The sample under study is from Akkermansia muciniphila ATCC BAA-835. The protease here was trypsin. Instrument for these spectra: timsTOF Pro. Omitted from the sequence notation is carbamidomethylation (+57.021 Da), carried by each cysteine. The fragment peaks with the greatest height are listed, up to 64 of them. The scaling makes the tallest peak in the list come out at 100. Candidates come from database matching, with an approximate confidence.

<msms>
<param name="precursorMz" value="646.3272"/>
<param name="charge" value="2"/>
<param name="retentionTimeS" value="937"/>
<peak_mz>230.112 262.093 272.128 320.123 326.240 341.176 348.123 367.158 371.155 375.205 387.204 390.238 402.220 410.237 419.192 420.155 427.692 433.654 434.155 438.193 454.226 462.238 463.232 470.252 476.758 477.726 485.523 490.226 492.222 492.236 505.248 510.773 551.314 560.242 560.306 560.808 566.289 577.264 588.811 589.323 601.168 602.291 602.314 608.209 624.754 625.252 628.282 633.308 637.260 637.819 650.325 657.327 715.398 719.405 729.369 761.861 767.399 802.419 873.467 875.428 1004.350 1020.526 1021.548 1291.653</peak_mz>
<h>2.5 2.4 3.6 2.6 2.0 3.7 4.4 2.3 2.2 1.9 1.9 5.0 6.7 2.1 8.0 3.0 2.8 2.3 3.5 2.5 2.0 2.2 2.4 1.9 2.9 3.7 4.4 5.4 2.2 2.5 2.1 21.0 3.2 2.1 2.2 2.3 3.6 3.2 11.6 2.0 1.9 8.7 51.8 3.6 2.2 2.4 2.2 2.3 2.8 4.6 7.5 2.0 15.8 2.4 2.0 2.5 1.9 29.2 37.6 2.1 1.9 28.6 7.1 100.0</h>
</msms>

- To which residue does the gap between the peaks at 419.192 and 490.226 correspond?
  The distance between the peaks is 71.034, which fits the residue mass of alanine (A), 71.037.

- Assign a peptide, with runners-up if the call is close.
  DGVFASLPDKDK (near certain)

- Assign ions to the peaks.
  b_3+	272.128
GVFA internal	375.205
y_3+	390.238
b_4+	419.192
a_5+	462.238
b_5+	490.226
y_9++	510.773
y_10++	560.306
y_10++ M+1	560.808
b_6+	577.264
y_11++	588.811
y_5+	602.314
precursor-NH3++	637.819
y_6+	715.398
y_7+	802.419
y_8+	873.467
y_9+	1020.526
precursor+	1291.653